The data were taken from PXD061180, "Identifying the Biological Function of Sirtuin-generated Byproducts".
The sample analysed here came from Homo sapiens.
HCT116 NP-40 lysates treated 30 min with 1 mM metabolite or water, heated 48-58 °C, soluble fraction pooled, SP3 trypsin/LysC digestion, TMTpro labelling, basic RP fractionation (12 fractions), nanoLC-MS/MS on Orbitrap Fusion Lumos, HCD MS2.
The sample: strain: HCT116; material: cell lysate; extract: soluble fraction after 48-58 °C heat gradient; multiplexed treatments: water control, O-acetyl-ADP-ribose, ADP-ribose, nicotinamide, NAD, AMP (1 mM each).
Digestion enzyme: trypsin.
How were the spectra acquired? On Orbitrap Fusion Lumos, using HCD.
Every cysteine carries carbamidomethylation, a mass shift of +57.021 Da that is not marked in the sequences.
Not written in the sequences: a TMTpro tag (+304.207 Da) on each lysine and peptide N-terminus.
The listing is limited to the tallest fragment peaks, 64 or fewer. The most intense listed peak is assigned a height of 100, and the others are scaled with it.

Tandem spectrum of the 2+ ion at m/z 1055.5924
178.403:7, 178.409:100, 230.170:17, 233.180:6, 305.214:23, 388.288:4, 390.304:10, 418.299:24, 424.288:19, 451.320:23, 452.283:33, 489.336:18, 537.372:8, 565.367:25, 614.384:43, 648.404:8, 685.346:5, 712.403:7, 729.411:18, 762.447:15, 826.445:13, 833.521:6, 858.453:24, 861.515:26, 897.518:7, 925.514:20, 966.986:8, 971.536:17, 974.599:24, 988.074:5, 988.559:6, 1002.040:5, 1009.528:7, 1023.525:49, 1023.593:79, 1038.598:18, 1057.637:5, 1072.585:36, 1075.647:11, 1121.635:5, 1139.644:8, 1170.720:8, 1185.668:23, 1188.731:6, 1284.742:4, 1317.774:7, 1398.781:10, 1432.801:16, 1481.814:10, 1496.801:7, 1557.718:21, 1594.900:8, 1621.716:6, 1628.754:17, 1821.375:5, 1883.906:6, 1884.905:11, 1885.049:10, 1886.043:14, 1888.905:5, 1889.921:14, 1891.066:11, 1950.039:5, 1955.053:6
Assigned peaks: 305.214: whole tag, 424.288: a1, 451.320: y1, 452.283: b1, 537.372: a2, 565.367: b2, 614.384: y2, 648.404: b3-64, 712.403: b3, 729.411: y3, 762.447: b4-64, 826.445: b4, 858.453: y4, 861.515: b5-64, 897.518: a5, 925.514: b5, 971.536: y5, 974.599: b6-64, 1023.593: parent-64^2, 1038.598: b6, 1072.585: y6, 1075.647: b7-64, 1121.635: b7-18, 1139.644: b7, 1185.668: y7, 1188.731: b8-64, 1284.742: y8, 1317.774: b9-64, 1398.781: y9, 1432.801: b10-64, 1481.814: y10-64, 1496.801: b10, 1594.900: y11-64
Top candidate: FLM[+15.9949]NVITIEDYK (99%)
Theoretical neutral mass: 2109.1677 Da
Share of listed intensity explained: 59%
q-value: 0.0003
Source protein: CDK2-associated and cullin domain-containing protein 1 (CACUL1, Q86Y37)
Position in protein: 122-133
Species: Homo sapiens